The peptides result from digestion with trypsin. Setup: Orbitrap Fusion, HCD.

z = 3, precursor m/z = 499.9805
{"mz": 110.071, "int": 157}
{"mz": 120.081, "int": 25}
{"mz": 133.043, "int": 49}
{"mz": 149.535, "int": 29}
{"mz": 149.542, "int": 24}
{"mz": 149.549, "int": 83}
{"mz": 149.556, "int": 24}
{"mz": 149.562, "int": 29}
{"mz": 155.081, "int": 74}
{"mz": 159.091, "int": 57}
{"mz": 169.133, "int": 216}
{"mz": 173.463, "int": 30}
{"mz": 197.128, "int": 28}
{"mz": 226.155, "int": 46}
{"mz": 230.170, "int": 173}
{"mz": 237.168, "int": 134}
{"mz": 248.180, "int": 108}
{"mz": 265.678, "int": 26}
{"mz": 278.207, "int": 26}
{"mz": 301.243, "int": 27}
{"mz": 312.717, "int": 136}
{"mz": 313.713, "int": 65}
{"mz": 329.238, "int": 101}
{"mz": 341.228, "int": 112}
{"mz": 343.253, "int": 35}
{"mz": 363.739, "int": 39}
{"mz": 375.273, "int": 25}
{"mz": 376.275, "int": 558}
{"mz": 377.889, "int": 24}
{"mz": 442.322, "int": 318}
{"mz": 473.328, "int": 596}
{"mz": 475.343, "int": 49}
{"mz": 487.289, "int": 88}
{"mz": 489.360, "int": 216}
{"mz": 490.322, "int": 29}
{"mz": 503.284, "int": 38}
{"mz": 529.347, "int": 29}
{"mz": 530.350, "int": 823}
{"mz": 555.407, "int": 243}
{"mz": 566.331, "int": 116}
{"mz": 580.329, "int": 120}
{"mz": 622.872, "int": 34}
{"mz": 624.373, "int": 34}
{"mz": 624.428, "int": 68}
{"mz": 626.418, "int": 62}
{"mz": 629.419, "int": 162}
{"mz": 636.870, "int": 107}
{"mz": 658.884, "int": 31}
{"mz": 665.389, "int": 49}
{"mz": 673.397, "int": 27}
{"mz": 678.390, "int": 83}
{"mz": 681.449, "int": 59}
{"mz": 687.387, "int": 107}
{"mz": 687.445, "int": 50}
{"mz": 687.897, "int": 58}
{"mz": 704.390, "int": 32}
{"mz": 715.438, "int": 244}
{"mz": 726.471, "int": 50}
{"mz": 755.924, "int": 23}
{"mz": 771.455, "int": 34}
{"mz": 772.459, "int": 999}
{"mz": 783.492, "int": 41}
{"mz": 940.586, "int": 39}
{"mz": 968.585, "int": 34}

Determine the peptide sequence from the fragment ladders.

The precursor sits at m/z 499.9805 with charge 3+, so the neutral mass is 1496.920 Da.

The y ladder begins at 19.018 (water plus a proton) and is read from the C-terminus:
y1 376.275: +357.257 = K(+229.16)
y2 473.328: +97.053 = P
y3 530.350: +57.022 = G
y4 629.419: +99.069 = V
y5 726.471: +97.052 = P
y6 783.492: +57.021 = G
MH+ exceeds the last y ion by 714.43, corresponding to unidentified residues

b ladder from the N-terminus, baseline proton = 1.007:
b1 329.238: +328.231 = V with the terminal +229.16
b2 442.322: +113.084 = L/I
b3 555.407: +113.085 = L/I
b4 715.438: +160.031 = C(+57.02)
b5 772.459: +57.021 = G
b7 968.585: +196.126 = possibly P + V
Gap from the last b ion to MH+ - H2O: 511.33 = unidentified residues

Calculated mass 1496.915 Da; matched peptide [TMT6plex]-VLLC[Carbamidomethyl]GPVGPK[TMT6plex]. These steps cannot tell L from I.

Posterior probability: 99%
Peak assignments: imm C(cam) at 133.043; internal GP at 155.081; internal PV-CO at 169.133; internal PV at 197.128; cleaved tag at 230.170; y2^2+ at 237.168; y3^2+ at 265.678; a1 at 301.243; b1 at 329.238; y5^2+ at 363.739; y1 at 376.275; b2 at 442.322; y2 at 473.328; y3 at 530.350; b3 at 555.407; y4 at 629.419; a4 at 687.445; b4 at 715.438; y5 at 726.471; b5 at 772.459; y6 at 783.492; a7 at 940.586; b7 at 968.585